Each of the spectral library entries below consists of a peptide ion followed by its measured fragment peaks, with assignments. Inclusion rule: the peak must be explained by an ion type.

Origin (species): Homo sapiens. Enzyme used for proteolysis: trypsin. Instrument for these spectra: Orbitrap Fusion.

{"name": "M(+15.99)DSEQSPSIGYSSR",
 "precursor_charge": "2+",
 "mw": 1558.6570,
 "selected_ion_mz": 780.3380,
 "peaks": {"1297.598": [161, "y12"], "1210.572": [152, "y11"], "1193.551": [48, "y11-NH3"], "1081.530": [288, "y10"], "1064.505": [179, "y10-NH3"], "1063.519": [66, "y10-H2O"], "953.470": [530, "y9"], "866.438": [1000, "y8"], "769.388": [125, "y7"], "694.234": [44, "b6"], "682.355": [66, "y6"], "569.269": [300, "y5"], "512.248": [51, "y4"], "479.146": [51, "b4"], "461.134": [64, "b4-H2O"], "350.102": [138, "b3"], "349.184": [58, "y3"], "263.070": [305, "b2"], "262.151": [50, "y2"], "216.098": [59, "internal-QS"], "199.071": [52, "b2-CH4SO"]}}
Estimated probability: 99%

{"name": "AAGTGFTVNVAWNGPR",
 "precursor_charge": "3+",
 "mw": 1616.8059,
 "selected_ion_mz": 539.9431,
 "peaks": {"913.462": [445, "y8"], "819.392": [138, "b9"], "801.387": [108, "b9-H2O"], "799.418": [207, "y7"], "700.351": [1000, "y6"], "687.346": [140, "b8-H2O"], "629.315": [847, "y5"], "443.237": [253, "y4"], "426.210": [174, "y4-NH3"], "329.193": [299, "y3"], "272.174": [111, "y2"], "175.118": [507, "y1"], "159.091": [263, "imm. W"], "143.081": [135, "b2"], "120.080": [638, "imm. F"]}}
Estimated probability: 99%

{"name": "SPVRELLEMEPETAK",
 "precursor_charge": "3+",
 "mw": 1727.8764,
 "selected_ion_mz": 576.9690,
 "peaks": {"1055.554": [135, "b9"], "1047.501": [53, "y9"], "1027.554": [49, "a9"], "934.417": [200, "y8"], "924.514": [650, "b8"], "916.412": [108, "y8-H2O"], "896.521": [142, "a8"], "805.375": [264, "y7"], "795.472": [362, "b7"], "767.477": [149, "a7"], "708.440": [59, "internal-PVRELL"], "682.388": [545, "b6"], "674.335": [190, "y6"], "665.364": [47, "b6-NH3"], "656.325": [245, "y6-H2O"], "654.394": [134, "a6"], "595.357": [94, "internal-PVREL"], "569.304": [215, "b5"], "545.293": [1000, "y5"], "541.308": [40, "a5"], "527.283": [104, "y5-H2O"], "448.241": [77, "y4"], "440.262": [53, "b4"], "430.228": [30, "y4-H2O"], "399.187": [84, "internal-PETA"], "341.697": [52, "b6 2+"], "332.693": [33, "b6-H2O 2+"], "328.151": [141, "internal-PET"], "319.198": [296, "y3"], "310.140": [50, "internal-PET-H2O"], "285.156": [43, "b5 2+"], "273.150": [107, "y5 2+"], "261.090": [65, "internal-EM"], "243.134": [55, "internal-EL"], "233.096": [45, "internal-EM-CO"], "227.103": [124, "internal-EP"], "218.150": [41, "y2"], "215.139": [56, "internal-EL-CO"], "200.139": [31, "y2-H2O"], "199.108": [52, "internal-EP-CO"], "185.092": [72, "b2"], "173.091": [31, "internal-TA"], "167.081": [63, "b2-H2O"], "157.097": [83, "a2"], "147.113": [86, "y1"], "130.086": [40, "y1-NH3"], "129.102": [147, "y1-H2O"]}}
Estimated probability: 99%